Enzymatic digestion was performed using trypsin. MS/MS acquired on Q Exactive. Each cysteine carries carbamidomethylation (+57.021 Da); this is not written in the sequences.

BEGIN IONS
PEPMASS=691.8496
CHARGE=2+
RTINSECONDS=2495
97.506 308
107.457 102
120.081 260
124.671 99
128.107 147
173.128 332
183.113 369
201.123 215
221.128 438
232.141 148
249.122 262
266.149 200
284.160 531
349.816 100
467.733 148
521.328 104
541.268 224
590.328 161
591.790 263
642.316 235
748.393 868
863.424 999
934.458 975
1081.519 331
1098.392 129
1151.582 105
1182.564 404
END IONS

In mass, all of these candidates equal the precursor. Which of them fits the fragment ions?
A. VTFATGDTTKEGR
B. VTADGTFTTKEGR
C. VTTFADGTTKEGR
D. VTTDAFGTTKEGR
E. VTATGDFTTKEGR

C, sequence VTTFADGTTKEGR. Totals of matched b and y ions: 7 for A, 6 for B, 12 for C, 9 for D and 6 for E.

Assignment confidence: 99%
Explained peaks:
y2 +GR	232.14
y5 +TKE	590.33
y7 +GT	748.39
y8 +D	863.42
y9 +A	934.46
y9^2	467.73
y10 +F	1081.52
y10^2	541.27
y11 +T	1182.56
y11^2	591.79
y12^2 +T	642.32
b2 +VT	201.12
b2-H2O	183.11
b3-H2O	284.16
a2	173.13
int(TF-CO)	221.13
int(TF)	249.12
immonium F	120.08